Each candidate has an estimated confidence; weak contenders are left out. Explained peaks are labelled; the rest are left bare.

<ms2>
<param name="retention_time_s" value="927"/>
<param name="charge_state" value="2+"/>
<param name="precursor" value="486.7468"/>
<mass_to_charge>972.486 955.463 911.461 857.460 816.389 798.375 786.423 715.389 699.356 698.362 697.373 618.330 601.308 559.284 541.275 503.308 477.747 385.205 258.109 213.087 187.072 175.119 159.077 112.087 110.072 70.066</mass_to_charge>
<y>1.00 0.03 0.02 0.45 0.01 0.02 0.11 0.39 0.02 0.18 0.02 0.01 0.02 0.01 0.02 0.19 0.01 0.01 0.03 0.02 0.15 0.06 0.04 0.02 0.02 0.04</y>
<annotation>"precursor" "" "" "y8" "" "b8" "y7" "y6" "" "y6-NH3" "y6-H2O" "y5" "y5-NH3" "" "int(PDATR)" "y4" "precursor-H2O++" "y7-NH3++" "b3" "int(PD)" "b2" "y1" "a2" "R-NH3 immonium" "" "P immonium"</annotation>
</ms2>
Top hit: DAAPDATRR, 99%
PTMs: none | Theoretical neutral mass: 971.4785 Da | Explained intensity: 96% | Bond coverage: 6 of 8 | Protein match: Transport and Golgi organization protein 6 homolog (TANGO6, Q9C0B7) | Residues: 186-194 | Taxon: Homo sapiens | Observed mass: 971.479 Da | Order taken from the database: A6-R8

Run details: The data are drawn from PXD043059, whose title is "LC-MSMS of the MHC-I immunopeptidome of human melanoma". The sample derives from Homo sapiens. Experimental condition: extract: MHC class I immunoprecipitated peptides. The analysis was done without digesting the sample with a protease. Instrument = orbitrap.